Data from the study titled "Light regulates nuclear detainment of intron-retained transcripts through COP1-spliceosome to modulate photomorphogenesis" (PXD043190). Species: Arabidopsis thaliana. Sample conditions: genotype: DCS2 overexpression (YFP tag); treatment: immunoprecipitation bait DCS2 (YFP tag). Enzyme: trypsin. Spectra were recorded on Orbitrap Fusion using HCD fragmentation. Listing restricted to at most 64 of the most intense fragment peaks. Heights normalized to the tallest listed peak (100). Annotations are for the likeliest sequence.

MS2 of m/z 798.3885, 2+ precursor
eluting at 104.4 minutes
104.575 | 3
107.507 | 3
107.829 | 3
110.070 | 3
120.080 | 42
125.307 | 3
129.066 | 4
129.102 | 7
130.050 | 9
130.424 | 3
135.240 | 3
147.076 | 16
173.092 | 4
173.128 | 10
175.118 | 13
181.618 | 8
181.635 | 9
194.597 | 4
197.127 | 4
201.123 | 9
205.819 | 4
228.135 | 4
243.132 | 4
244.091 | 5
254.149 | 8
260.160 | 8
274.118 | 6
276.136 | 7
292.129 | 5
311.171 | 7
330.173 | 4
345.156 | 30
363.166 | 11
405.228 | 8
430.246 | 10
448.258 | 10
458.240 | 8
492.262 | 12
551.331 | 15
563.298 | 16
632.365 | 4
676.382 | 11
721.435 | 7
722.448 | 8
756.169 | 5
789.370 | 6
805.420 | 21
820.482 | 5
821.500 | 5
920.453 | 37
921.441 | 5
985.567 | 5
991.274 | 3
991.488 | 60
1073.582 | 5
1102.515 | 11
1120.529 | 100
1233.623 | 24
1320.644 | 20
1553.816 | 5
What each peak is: 175.118 -> y1; 405.228 -> y3; 492.262 -> y4; 563.298 -> y5; 676.382 -> y6; 805.420 -> y7; 920.453 -> y8; 991.488 -> y9; 1120.529 -> y10; 1233.623 -> y11; 1320.644 -> y12; 129.066 -> b2; 276.136 -> b3; 363.166 -> b4; 1102.515 -> y10-H2O; 345.156 -> b4-H2O; 458.240 -> b5-H2O; 173.128 -> internal SI-CO; 201.123 -> internal SI; 243.132 -> internal IE; 274.118 -> internal GFS-H2O; 292.129 -> internal GFS; 120.080 -> imm(F)
Candidate: AGFSIEADELASMVR
Posterior probability: 99%
Precursor error: -2.3 ppm
Bonds covered: 12 of 14
Observed mass: 1594.762 Da
Order not shown by the fragments: A1-G2, M13-V14